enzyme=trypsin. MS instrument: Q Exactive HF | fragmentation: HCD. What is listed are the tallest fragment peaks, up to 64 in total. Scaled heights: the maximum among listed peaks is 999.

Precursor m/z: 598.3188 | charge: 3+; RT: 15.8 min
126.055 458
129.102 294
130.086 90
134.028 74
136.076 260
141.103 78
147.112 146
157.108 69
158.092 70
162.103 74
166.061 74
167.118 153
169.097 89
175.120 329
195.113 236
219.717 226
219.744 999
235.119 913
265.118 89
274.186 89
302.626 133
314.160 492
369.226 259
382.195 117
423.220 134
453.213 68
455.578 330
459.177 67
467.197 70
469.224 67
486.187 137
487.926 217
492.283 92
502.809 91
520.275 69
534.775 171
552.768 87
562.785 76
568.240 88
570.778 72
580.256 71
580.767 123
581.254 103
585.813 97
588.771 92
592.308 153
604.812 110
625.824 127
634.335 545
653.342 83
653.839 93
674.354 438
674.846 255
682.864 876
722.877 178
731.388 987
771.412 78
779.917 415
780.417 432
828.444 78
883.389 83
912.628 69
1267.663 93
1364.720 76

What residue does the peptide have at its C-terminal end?
Arginine, R.

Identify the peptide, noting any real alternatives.
HPPPPPFQNQQRPPR 99%

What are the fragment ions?
157.108	y_1-H2O+
158.092	y_1-NH3+
167.118	internal-PP-CO
175.120	y_1+
195.113	internal-PP
235.119	b_2+
314.160	b_3-H2O+
369.226	y_3+
487.926	y_12+++
570.778	b_10++
585.813	y_9++
592.308	precursor-H2O+++
625.824	y_10-NH3++
634.335	y_10++
674.354	y_11-NH3++
682.864	y_11++
722.877	y_12-NH3++
731.388	y_12++
771.412	y_13-NH3++
779.917	y_13++
780.417	y_13++ M+1
828.444	y_14++
1267.663	y_10+
1364.720	y_11+